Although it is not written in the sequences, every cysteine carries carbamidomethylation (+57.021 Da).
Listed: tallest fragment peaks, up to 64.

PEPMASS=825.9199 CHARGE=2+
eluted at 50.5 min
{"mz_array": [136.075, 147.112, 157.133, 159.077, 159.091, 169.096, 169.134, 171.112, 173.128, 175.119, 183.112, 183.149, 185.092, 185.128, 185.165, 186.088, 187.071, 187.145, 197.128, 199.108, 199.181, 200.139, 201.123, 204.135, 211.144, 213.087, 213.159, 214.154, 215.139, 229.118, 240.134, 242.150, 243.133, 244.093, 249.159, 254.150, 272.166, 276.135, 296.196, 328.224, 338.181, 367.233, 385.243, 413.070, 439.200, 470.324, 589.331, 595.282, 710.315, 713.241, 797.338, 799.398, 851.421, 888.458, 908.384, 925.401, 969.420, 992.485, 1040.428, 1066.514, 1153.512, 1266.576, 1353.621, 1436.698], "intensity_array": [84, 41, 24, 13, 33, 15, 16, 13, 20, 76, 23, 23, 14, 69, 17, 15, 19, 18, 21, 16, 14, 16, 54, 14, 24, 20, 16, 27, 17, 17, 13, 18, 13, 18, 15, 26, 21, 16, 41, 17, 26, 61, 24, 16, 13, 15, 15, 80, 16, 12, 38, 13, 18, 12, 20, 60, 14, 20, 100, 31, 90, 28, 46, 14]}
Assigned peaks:
imm. Y	136.075
a2	157.133
internal LS-CO	173.128
y1	175.119
internal LS-H2O	183.112
b2	185.128
internal LS	201.123
internal LD	229.118
internal DQ	244.093
y2	338.181
b4-H2O	367.233
b4	385.243
y5	595.282
y6	710.315
y7	797.338
y8-NH3	908.384
y8	925.401
y9	1040.428
y10	1153.512
y11	1266.576
y12	1353.621
Assignment: IALSILDQSDGAEYR
Conf.: toss-up, 50%
Close rivals: IALSLLDQSDGAEYR - toss-up, 50%
The sequence fits with Ile and with Leu.

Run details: Experimental condition: organism: Dichocoenia stokesii; material: coral nubbin (tissue with skeleton). The protein sample was treated with trypsin for digestion. Mass spectrometer used: Orbitrap Fusion Lumos.